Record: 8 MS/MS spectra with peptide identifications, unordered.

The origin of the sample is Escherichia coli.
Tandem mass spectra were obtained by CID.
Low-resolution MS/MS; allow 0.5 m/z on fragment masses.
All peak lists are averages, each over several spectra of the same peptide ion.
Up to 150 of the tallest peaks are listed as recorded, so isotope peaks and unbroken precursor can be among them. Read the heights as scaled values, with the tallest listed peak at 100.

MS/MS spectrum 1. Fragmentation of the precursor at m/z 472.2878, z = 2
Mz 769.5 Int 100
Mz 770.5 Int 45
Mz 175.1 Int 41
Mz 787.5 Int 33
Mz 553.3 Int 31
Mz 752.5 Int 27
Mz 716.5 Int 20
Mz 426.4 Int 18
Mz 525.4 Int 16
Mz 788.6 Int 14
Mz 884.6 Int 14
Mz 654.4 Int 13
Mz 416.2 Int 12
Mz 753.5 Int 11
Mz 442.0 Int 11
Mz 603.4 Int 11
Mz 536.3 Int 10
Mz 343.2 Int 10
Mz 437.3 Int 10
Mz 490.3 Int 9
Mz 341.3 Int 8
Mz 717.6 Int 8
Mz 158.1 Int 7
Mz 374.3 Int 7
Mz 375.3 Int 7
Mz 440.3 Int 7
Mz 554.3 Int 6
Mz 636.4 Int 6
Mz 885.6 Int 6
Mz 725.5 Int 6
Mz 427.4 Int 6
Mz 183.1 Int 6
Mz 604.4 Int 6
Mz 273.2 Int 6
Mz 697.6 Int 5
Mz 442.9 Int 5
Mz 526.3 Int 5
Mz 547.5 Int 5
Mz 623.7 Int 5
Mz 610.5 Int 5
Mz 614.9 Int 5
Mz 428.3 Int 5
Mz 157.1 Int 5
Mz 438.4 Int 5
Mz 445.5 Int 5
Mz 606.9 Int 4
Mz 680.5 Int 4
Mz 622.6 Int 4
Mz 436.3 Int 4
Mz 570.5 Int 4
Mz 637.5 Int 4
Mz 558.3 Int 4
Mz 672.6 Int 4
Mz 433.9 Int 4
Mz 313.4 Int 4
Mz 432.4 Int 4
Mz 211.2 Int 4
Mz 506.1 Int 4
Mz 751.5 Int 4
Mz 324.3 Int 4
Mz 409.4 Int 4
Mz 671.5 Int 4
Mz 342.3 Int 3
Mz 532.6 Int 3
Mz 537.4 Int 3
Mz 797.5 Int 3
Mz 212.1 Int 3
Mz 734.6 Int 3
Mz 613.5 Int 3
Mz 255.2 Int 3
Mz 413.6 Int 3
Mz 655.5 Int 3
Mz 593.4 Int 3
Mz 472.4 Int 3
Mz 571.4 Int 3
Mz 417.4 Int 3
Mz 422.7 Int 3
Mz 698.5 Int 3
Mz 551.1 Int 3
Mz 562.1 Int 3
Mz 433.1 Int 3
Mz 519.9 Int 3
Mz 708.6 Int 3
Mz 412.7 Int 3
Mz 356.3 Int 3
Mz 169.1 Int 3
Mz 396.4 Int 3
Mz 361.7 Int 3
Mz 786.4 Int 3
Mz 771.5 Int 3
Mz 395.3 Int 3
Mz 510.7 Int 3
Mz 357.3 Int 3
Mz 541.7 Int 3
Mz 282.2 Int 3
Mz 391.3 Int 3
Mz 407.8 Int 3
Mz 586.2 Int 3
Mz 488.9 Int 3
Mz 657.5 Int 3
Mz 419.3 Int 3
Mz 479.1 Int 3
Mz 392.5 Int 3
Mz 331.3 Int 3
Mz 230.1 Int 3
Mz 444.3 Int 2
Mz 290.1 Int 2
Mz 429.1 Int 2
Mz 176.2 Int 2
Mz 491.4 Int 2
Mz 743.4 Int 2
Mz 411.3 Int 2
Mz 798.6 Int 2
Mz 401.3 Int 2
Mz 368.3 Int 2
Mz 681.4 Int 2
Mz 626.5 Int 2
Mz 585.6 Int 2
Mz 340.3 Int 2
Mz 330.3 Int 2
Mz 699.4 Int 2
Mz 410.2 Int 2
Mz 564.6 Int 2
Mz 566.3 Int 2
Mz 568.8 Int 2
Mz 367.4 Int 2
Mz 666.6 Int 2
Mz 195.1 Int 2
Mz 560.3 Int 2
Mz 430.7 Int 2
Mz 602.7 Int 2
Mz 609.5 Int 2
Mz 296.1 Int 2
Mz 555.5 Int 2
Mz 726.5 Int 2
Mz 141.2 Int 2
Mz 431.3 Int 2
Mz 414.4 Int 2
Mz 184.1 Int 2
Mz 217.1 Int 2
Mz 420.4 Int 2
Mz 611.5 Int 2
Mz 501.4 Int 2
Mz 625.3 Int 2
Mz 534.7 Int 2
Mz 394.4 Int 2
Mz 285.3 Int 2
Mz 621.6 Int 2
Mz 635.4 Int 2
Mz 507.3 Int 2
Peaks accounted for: b7 = 769.5, b7 iso1 = 770.5, y1 = 175.1, y7 = 787.5, b5 = 553.3, b7-NH3 = 752.5, y6 = 716.5, a4 = 426.4, a5 = 525.4, y7 iso1 = 788.6, b6 = 654.4, b7-NH3 iso1 = 753.5, y5 = 603.4, b5-NH3 = 536.3, b4-NH3 = 437.3, y4 = 490.3, b3 = 341.3, y6 iso1 = 717.6, b5 iso1 = 554.3, b4-H2O = 436.3, b2-NH3 = 211.2, b7-H2O = 751.5, b3-NH3 = 324.3, b5-NH3 iso1 = 537.4, b6 iso1 = 655.5, y3 = 391.3, y2 = 290.1, y4 iso1 = 491.4
Peptide call: RALIVTDR - 99%
PTMs: none; Matched intensity: 52%

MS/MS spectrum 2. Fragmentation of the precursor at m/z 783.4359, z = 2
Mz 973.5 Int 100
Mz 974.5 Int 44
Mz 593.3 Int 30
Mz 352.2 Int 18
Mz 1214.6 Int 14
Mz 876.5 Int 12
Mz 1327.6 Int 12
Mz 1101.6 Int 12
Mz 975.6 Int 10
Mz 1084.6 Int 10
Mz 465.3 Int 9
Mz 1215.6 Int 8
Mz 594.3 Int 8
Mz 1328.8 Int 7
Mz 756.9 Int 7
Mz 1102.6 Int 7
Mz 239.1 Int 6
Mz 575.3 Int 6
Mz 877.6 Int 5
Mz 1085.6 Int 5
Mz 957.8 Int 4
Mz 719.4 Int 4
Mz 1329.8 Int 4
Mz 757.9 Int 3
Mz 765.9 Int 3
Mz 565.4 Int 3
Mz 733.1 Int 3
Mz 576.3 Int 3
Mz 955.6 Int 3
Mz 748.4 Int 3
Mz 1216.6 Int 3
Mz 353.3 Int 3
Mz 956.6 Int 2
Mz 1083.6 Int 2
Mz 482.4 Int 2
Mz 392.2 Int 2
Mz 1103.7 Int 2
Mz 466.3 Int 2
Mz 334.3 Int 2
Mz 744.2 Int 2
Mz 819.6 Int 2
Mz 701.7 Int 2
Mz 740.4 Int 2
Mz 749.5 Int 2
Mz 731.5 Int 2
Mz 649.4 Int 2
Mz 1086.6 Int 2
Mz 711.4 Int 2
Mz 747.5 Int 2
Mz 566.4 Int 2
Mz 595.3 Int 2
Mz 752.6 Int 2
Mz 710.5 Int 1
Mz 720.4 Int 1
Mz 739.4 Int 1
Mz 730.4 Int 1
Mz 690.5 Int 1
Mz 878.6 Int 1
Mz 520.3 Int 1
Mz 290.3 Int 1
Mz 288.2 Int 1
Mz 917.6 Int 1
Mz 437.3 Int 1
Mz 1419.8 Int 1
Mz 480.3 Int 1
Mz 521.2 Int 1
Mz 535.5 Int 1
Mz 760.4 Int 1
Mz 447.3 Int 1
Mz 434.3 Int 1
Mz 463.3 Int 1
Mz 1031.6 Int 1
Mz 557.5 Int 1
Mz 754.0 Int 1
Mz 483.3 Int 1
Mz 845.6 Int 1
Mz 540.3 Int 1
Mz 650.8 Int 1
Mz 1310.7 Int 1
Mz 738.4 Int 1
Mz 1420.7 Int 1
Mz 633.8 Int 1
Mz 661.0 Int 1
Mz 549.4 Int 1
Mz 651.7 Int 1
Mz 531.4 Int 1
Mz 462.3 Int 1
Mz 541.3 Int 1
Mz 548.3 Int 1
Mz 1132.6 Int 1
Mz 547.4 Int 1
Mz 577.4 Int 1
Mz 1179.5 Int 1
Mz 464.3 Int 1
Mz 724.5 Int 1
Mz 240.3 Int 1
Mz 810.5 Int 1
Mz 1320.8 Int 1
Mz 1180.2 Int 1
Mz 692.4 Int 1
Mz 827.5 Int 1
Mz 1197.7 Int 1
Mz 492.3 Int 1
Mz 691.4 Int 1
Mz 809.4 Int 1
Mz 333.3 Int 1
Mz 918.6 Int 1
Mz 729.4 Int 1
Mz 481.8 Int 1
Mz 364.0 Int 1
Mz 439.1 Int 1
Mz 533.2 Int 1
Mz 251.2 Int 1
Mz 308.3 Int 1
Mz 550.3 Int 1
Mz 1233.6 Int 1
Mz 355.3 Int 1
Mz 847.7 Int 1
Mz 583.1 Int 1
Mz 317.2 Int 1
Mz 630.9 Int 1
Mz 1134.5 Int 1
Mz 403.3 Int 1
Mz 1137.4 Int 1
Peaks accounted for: y10 = 973.5, y10 iso1 = 974.5, b5 = 593.3, b3 = 352.2, y12 = 1214.6, y9 = 876.5, y13 = 1327.6, y11 = 1101.6, y11-NH3 = 1084.6, b4 = 465.3, b5 iso1 = 594.3, y11 iso1 = 1102.6, b2 = 239.1, b5-H2O = 575.3, y9 iso1 = 877.6, y11-NH3 iso1 = 1085.6, a7 = 719.4, a5 = 565.4, y14++ = 733.1, y10-H2O = 955.6, b3 iso1 = 353.3, y11-H2O = 1083.6, b4 iso1 = 466.3, b3-H2O = 334.3
Peptide call: THLLQPGGLNTTSVK - 99%
PTMs: none; Matched intensity: 67%

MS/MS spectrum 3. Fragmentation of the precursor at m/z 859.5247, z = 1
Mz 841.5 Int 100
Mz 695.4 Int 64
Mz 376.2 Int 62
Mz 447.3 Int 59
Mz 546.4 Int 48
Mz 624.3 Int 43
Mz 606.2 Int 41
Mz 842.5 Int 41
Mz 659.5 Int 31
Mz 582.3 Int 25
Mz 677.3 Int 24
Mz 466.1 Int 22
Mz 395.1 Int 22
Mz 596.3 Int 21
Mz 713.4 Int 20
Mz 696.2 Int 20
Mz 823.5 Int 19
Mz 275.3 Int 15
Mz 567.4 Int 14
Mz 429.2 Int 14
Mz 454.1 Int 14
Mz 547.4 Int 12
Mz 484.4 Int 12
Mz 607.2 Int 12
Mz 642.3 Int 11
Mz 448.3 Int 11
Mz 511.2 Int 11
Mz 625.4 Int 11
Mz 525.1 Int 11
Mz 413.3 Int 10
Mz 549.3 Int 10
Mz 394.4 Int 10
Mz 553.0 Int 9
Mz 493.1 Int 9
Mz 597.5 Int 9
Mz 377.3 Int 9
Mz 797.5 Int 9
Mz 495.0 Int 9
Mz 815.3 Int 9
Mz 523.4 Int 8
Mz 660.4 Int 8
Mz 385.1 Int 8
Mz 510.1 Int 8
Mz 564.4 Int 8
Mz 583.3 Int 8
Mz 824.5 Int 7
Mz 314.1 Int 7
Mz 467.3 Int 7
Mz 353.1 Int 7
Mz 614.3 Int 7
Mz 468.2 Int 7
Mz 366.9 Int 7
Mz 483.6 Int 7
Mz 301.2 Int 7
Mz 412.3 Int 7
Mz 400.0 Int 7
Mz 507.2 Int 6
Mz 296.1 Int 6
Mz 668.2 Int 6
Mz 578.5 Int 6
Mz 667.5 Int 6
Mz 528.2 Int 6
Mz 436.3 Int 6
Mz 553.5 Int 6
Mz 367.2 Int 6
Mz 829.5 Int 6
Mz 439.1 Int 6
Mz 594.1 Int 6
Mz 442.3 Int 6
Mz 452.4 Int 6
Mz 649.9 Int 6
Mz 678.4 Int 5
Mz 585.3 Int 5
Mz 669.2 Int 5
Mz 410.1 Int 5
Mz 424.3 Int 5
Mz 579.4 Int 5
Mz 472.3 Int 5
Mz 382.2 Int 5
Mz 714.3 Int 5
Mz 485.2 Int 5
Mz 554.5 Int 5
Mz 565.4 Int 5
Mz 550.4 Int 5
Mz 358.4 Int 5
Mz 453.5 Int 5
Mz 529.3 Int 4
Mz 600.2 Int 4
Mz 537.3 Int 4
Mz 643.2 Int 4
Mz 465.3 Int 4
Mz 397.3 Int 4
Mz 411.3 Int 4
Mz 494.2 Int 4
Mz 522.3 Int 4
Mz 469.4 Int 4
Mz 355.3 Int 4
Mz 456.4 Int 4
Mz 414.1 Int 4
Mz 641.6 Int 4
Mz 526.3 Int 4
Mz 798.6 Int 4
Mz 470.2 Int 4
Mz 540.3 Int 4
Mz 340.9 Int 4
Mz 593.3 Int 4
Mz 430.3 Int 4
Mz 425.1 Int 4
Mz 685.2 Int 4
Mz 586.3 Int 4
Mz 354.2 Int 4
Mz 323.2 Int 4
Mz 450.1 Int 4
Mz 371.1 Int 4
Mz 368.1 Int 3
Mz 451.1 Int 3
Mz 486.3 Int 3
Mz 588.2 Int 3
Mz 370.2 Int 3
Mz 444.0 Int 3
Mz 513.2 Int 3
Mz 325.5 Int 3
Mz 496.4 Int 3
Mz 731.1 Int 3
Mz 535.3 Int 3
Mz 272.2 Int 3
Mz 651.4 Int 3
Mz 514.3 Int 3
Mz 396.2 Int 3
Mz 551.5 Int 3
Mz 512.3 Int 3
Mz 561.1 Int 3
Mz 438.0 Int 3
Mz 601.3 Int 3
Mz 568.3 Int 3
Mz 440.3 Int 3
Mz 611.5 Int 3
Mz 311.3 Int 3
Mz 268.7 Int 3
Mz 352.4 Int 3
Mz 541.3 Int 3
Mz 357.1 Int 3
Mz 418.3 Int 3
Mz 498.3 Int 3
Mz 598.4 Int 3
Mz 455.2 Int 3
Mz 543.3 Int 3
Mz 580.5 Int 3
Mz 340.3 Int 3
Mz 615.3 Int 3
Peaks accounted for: prec-H2O = 841.5, b8-H2O = 695.4, y4 = 376.2, y5 = 447.3, y6 = 546.4, b7-H2O = 624.3, y7 = 659.5, b8 = 713.4, y3 = 275.3, b6-H2O = 567.4, y5-H2O = 429.2, y6 iso1 = 547.4, b5 = 484.4, b7 = 642.3, y5 iso1 = 448.3, b7-H2O iso1 = 625.4, b4 = 413.3, y4 iso1 = 377.3, y7 iso1 = 660.4, b8 iso1 = 714.3, b5 iso1 = 485.2, b7 iso1 = 643.2, y5-H2O iso1 = 430.3, b6-H2O iso1 = 568.3
Peptide call: SIIVATGAK - 99%
PTMs: none; Matched intensity: 41%

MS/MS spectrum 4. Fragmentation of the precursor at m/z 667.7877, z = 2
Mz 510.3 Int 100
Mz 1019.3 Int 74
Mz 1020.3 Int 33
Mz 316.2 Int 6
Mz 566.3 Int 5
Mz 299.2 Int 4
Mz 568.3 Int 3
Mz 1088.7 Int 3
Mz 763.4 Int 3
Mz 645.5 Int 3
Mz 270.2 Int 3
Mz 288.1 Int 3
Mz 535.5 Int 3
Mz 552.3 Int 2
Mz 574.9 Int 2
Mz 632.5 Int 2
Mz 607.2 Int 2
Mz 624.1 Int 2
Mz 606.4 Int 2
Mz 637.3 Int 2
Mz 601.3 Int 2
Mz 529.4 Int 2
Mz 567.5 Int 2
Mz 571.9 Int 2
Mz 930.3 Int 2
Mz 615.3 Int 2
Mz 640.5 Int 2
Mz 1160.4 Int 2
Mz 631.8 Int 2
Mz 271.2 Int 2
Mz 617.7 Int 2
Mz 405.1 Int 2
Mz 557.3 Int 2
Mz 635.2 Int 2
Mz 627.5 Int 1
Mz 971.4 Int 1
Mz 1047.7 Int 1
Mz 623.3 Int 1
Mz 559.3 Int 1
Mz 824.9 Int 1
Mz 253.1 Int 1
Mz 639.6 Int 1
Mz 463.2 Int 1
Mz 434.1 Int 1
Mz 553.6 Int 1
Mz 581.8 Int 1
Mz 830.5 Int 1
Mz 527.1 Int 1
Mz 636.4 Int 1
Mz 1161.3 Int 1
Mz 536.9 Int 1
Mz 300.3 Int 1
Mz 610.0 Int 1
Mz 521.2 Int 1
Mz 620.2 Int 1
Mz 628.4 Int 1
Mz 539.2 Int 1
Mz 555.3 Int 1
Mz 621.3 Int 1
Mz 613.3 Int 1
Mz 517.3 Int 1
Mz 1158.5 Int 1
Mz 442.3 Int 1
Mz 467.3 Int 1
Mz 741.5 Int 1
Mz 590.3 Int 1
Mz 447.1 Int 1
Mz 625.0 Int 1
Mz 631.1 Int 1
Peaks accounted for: y9++ = 510.3, y9 = 1019.3, y9 iso1 = 1020.3, b2 = 316.2, b2-NH3 = 299.2, a2 = 288.1, y10++ = 574.9
Peptide call: WEPGMAEEETR - 99%
PTMs: none; Matched intensity: 70%

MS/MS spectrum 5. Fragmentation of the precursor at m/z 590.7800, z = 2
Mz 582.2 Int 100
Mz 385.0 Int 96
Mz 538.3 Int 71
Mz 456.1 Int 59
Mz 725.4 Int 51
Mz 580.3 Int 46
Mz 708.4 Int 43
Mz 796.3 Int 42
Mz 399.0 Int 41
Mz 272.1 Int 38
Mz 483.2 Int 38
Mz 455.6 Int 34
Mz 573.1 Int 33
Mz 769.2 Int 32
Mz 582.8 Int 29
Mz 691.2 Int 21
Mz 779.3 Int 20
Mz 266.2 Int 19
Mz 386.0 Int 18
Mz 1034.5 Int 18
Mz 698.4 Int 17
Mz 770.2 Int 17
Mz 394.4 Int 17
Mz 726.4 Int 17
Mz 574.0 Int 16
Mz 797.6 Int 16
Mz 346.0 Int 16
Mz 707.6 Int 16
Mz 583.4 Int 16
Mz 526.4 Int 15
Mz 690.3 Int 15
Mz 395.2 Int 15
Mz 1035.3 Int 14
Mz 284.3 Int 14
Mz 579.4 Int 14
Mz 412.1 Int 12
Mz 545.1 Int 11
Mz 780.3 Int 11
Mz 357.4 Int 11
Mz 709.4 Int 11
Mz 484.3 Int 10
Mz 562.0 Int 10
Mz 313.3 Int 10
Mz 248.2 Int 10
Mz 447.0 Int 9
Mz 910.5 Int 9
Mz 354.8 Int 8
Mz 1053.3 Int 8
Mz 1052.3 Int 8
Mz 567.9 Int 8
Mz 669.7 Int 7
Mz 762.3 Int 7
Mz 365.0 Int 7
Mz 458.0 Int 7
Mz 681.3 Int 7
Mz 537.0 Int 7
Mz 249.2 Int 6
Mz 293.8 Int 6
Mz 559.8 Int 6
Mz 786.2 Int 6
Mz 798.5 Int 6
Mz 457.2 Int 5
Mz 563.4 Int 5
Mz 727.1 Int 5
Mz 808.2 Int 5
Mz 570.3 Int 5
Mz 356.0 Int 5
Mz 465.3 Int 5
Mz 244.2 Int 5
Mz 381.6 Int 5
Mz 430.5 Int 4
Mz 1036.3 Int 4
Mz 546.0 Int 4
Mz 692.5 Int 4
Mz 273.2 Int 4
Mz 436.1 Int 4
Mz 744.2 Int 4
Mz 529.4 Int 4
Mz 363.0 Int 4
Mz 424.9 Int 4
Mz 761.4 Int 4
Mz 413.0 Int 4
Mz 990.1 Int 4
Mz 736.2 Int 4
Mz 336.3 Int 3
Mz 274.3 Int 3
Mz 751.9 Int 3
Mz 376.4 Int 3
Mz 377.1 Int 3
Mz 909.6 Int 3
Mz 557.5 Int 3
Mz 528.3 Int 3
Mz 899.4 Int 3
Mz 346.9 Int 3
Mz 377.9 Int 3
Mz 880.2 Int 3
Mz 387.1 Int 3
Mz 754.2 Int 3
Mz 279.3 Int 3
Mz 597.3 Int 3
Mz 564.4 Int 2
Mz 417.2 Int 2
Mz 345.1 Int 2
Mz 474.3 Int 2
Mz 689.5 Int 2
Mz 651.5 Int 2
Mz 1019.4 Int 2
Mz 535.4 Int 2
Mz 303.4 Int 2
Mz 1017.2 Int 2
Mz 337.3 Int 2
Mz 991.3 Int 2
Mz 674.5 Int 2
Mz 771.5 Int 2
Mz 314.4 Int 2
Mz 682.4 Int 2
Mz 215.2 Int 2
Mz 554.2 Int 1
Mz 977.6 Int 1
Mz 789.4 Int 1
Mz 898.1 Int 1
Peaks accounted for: prec-H2O++ = 582.2, b3 = 385.0, b4 = 456.1, y6 = 725.4, y7 = 796.3, y7++ = 399.0, b2 = 272.1, y4 = 483.2, y8++ = 455.6, b7 = 769.2, y7-NH3 = 779.3, y2-H2O = 266.2, b3 iso1 = 386.0, b9 = 1034.5, b6 = 698.4, b7 iso1 = 770.2, y6 iso1 = 726.4, b9 iso1 = 1035.3, y2 = 284.3, y3 = 412.1, y7-NH3 iso1 = 780.3, y4 iso1 = 484.3, b6-NH3 = 681.3, b4 iso1 = 457.2, y3 iso1 = 413.0, y5 = 597.3, b6-NH3 iso1 = 682.4
Peptide call: Q(-17.03)C(+57.02)LAQNAQHK - 99%
PTMs: cyclisation to pyroglutamate on Q1 and carbamidomethylation on C2; Matched intensity: 50%

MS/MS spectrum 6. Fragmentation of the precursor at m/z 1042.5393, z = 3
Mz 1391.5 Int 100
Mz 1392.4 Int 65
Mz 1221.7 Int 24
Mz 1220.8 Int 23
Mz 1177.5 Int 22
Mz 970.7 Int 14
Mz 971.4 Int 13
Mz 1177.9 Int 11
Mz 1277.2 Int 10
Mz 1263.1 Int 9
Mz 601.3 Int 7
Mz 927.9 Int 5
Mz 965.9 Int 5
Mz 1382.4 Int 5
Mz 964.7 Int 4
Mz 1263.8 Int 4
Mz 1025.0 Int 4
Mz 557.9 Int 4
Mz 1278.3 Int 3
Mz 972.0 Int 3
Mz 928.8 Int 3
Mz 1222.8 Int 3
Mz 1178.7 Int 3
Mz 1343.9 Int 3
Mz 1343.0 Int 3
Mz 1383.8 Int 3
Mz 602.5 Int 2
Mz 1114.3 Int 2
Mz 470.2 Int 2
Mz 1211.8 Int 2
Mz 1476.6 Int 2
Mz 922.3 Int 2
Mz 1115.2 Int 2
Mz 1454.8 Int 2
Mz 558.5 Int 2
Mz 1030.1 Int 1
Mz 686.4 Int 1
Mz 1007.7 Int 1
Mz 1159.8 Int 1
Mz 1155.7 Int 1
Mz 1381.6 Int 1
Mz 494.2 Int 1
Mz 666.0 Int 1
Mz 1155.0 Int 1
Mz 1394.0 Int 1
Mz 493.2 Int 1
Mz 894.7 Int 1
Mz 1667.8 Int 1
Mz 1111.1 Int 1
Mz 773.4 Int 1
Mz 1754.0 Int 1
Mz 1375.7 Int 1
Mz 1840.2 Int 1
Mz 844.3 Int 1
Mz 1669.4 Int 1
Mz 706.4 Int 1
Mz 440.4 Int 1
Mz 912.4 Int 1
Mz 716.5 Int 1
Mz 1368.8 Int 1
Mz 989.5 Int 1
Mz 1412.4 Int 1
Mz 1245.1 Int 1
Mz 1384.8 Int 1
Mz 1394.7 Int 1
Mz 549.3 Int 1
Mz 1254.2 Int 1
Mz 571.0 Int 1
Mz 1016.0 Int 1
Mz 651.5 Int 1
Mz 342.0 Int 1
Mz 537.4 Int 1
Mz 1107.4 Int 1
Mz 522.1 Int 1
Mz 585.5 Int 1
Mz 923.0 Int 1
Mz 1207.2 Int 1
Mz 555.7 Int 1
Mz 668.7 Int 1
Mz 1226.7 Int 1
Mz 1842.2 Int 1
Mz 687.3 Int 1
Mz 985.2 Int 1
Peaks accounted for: y24++ = 1391.5, y21++ = 1220.8, y20++ = 1177.5, y25+++ = 970.7, y22++ = 1277.2, b22++ = 1263.1, y5 = 601.3, y24+++ = 927.9, y24-H2O++ = 1382.4, y9++ = 557.9, y23++ = 1343.0
Peptide call: SEKPMLSPQAELELLETDERLDALLER - 90%
PTMs: none; Matched intensity: 49%

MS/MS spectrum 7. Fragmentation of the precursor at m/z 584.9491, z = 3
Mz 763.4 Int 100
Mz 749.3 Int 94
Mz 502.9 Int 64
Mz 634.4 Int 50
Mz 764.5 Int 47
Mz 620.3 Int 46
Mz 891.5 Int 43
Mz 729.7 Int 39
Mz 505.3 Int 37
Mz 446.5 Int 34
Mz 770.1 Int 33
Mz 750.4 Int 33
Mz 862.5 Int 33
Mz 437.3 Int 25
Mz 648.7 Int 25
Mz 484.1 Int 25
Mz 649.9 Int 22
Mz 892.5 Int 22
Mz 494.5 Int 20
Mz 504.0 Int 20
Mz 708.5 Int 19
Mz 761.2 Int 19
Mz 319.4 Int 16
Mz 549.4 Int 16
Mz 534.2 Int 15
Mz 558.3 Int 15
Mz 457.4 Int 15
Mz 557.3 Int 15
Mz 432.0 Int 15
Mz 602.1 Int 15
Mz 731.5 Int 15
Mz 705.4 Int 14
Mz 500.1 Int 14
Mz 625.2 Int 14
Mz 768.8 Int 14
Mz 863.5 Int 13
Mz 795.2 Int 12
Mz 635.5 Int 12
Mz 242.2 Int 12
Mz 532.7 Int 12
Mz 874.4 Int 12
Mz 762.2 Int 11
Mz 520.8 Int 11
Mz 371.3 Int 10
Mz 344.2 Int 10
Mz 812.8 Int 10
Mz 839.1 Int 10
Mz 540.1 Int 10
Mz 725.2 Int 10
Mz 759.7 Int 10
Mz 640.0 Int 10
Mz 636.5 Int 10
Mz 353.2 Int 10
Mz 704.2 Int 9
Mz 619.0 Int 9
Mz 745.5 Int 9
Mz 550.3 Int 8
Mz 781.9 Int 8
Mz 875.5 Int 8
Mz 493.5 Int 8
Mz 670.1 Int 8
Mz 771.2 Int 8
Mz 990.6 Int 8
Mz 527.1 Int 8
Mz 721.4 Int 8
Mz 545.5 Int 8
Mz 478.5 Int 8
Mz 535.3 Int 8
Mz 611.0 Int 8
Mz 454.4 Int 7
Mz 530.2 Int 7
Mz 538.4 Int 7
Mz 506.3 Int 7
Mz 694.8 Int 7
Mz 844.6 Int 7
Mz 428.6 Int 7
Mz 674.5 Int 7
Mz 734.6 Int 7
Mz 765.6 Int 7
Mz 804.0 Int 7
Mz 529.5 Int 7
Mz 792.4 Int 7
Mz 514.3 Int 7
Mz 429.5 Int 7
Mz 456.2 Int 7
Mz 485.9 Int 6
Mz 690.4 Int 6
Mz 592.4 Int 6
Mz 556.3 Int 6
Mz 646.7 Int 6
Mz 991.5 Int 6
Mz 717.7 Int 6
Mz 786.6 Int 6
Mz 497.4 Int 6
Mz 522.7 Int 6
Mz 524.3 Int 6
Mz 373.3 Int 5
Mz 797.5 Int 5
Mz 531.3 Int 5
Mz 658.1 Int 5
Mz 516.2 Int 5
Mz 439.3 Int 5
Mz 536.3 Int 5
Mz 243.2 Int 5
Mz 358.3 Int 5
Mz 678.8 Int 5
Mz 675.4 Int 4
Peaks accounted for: y6 = 763.4, b6 = 749.3, y8++ = 502.9, y5 = 634.4, y6 iso1 = 764.5, b5 = 620.3, y7 = 891.5, y4 = 505.3, y7++ = 446.5, y12++ = 770.1, b6 iso1 = 750.4, b7 = 862.5, y7 iso1 = 892.5, b7++ = 432.0, y11++ = 705.4, b7 iso1 = 863.5, y5 iso1 = 635.5, b3 = 344.2, b8 = 990.6, a6 = 721.4, y4 iso1 = 506.3, b13++ = 804.0, b8 iso1 = 991.5, b4-H2O = 439.3
Peptide call: VDELYELQEEWTAK - 99%
PTMs: none; Matched intensity: 46%

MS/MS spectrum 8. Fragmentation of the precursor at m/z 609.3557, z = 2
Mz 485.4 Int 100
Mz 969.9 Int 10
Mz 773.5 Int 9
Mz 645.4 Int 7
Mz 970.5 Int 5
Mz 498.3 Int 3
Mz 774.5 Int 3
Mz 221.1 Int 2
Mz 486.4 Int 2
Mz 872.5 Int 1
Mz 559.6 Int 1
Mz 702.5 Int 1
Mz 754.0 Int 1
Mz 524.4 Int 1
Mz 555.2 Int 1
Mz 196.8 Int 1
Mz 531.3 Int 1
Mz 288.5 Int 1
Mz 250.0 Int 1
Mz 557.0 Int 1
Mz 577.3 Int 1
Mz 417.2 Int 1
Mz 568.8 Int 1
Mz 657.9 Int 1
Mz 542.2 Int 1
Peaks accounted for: y8++ = 485.4, y6 = 773.5, y5 = 645.4, y4 = 498.3, y6 iso1 = 774.5, a2 = 221.1
Peptide call: TFPVQFPLLR - 99%
PTMs: none; Matched intensity: 82%